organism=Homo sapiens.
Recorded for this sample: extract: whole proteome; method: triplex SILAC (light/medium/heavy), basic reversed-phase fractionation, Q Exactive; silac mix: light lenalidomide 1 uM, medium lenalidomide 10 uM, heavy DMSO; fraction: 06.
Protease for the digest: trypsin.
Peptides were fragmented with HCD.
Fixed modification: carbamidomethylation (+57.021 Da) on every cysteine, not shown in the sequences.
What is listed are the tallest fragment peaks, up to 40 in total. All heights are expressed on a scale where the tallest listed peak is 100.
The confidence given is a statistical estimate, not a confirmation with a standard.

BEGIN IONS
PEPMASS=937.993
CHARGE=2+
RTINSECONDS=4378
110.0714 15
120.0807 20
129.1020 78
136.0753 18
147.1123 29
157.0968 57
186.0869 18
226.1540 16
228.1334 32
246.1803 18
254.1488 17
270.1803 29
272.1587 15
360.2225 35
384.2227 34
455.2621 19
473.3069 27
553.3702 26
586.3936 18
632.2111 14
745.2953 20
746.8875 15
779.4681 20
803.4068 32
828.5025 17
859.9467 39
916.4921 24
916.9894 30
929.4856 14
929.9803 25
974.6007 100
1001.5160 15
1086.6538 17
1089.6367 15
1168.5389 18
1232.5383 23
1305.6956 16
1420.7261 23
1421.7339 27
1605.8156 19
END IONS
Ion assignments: y(1) = 147.1123 | y(2) = 246.1803 | y(3) = 360.2225 | y(4) = 473.3069 | y(5) = 586.3936 | y(8) = 974.6007 | y(9) = 1089.6367 | y(11) = 1305.6956 | y(12) = 1420.7261 | y(14) = 1605.8156 | y(14)^2+ = 803.4068 | y(15)^2+ = 859.9467 | b(1) = 157.0968 | b(2) = 270.1803 | b(3) = 384.2227 | b(4) = 455.2621 | a(1) = 129.1020 | parent-NH3^2+ = 929.4856 | int(NA) = 186.0869 | int(PK) = 226.1540 | int(IN) = 228.1334 | Imm-Y = 136.0753 | parent-NH3^2+ iso1 = 929.9803 | y(12) iso1 = 1421.7339
Hits:
1) [Carbamyl]-IINADSEDPKYIINVK 0.99
Theoretical neutral mass: 1873.9785 Da | From protein: 26S proteasome regulatory subunit 7 (PSMC2, P35998) | Protein's organism: Homo sapiens | Measured neutral mass: 1873.971 Da